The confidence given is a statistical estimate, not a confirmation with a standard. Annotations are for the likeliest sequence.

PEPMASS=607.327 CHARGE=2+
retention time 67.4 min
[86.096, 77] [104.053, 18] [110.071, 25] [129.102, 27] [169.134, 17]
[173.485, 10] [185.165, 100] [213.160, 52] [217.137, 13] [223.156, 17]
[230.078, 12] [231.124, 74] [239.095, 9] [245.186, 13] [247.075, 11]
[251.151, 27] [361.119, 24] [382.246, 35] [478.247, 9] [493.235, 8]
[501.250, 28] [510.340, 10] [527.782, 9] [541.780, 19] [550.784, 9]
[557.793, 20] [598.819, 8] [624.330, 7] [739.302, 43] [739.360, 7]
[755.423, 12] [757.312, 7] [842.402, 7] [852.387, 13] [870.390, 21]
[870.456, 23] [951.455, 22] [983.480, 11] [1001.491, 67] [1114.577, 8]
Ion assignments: 86.096 [Imm-L/I] | 104.053 [Imm-M] | 110.071 [Imm-H] | 185.165 [a2] | 213.160 [b2] | 223.156 [int HL-28] | 230.078 [int DN] | 245.186 [y2] | 247.075 [int MD] | 251.151 [int HL] | 361.119 [int MDN] | 382.246 [y3] | 501.250 [y8(2+)] | 510.340 [y4] | 541.780 [b9(2+)] | 557.793 [y9(2+)] | 598.819 [precursor-17(2+)] | 755.423 [y6] | 870.456 [y7] | 951.455 [b8-18] | 983.480 [y8-18] | 1001.491 [y8] | 1114.577 [y9]
Matches:
#1 VLMDNMKHLL - 0.99
Theoretical neutral mass: 1212.6359 Da | Intensity explained: 69% | Bond coverage: 8 of 9 | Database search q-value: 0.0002 | From protein: Centromere protein H (CENPH, Q9H3R5) | Location: 125-134 | Observed mass: 1212.639 Da | Residues whose order the peaks leave open: N5-M6

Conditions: Sampled organism(s): Homo sapiens. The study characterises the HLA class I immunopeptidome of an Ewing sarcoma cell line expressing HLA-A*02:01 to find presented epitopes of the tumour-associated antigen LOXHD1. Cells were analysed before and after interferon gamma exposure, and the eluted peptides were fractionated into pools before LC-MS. The peptides under study were measured in the absence of a protease digestion step. Data were collected with HCD fragmentation on Orbitrap Fusion.